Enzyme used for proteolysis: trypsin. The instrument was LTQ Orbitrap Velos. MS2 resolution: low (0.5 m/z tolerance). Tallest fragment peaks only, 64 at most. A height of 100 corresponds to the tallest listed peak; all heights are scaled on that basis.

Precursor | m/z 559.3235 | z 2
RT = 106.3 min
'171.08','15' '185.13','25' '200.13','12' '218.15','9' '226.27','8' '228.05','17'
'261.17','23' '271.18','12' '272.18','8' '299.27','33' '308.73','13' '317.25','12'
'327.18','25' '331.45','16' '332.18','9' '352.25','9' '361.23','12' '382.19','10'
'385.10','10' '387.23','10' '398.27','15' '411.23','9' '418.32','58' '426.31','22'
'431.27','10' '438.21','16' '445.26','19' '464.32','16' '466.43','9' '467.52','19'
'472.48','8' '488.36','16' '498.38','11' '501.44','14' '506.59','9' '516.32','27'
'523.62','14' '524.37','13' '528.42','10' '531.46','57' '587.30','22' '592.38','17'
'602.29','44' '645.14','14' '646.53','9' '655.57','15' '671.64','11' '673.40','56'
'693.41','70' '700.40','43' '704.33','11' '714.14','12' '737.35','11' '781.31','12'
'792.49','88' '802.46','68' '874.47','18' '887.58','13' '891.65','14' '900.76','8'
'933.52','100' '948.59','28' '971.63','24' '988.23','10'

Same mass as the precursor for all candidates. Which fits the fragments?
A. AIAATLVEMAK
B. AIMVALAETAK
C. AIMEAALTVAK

AIMEAALTVAK, candidate C.

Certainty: almost certain
Marked peaks: 218.15 (y2 +AK), 317.25 (y3 +V), 418.32 (y4 +T), 531.46 (y5 +L), 602.29 (y6 +A), 673.40 (y7 +A), 802.46 (y8 +E), 933.52 (y9 +M), 467.52 (y9^2+), 185.13 (b2 +AI), 445.26 (b4 +ME), 516.32 (b5 +A), 587.30 (b6 +A), 700.40 (b7 +L), 971.63 (b10 +TVA), 200.13 (y2-18), 299.27 (y3-18)